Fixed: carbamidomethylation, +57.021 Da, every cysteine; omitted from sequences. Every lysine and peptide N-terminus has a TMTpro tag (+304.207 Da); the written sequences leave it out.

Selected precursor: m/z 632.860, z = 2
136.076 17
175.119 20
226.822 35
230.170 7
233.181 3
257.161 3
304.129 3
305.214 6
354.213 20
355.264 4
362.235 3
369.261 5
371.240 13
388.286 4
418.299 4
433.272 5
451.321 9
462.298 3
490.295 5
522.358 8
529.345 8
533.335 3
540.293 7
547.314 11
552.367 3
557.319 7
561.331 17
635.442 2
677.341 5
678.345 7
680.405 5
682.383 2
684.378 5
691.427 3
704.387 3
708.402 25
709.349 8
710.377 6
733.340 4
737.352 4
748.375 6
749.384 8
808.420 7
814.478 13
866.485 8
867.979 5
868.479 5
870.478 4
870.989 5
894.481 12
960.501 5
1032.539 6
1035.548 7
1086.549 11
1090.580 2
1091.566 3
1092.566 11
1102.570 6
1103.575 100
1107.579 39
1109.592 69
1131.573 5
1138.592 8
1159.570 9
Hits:
  GQAFWPVR, 99%
Formula: C54[13C]7H90N14[15N]2O13
Calculated mass: 1263.7049 Da
Explained intensity: 24%
Cleavages seen: 6 of 7
Annotated peaks:
| m/z | ion |
|---|---|
| 175.119 | y1 |
| 257.161 | y2-NH3 |
| 305.214 | tag ion |
| 354.213 | y3-NH3 |
| 362.235 | b1 |
| 371.240 | y3 |
| 462.298 | a2 |
| 490.295 | b2 |
| 533.335 | a3 |
| 540.293 | y4-NH3 |
| 557.319 | y4 |
| 561.331 | b3 |
| 680.405 | a4 |
| 704.387 | y5 |
| 708.402 | b4 |
| 866.485 | a5 |
| 894.481 | b5 |

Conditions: Enzymatic digestion was performed using trypsin. Tandem mass spectra were obtained on Orbitrap Fusion Lumos.